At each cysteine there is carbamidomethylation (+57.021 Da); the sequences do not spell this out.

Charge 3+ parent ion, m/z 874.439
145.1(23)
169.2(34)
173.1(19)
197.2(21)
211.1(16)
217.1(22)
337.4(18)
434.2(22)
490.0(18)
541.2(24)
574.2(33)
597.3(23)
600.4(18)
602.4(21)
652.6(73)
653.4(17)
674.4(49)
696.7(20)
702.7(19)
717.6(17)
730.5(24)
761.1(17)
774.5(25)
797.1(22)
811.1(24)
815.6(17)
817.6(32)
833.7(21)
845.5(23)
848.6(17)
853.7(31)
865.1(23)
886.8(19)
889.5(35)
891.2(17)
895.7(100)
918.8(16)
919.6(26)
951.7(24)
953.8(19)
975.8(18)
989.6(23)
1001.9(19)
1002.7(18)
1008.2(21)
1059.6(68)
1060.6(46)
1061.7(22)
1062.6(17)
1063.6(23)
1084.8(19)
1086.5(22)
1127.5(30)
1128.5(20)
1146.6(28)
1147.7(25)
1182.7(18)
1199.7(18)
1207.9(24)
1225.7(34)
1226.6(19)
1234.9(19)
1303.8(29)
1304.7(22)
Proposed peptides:
1) TAPVEFEKDVSDPFGLDNLLSEAK (probable, 90%)
Modifications: none; Chemical formula: C117H181N27O41; Bonds covered: 8 of 23; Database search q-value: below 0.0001; Protein match: SKIP/SNW domain-containing protein (TGME49_233190, A0A125YK64); Measured neutral mass: 2620.295 Da
Fragment assignments:
  434.2 y4
  774.5 y7 +NLL
  889.5 y8 +D
  1059.6 y10 +GL
  1303.8 y12 +PF
  652.6 y12^2
  1127.5 y20^2
  173.1 b2 +TA
  602.4 b11^2
  145.1 a2
  1060.6 y10 iso1
  1304.7 y12 iso1

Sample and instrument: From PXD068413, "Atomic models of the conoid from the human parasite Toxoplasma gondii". Taxon: Toxoplasma gondii. Protein digestion was performed with trypsin. The peptides were measured on Orbitrap Eclipse. Fragment m/z values are accurate only to about 0.5.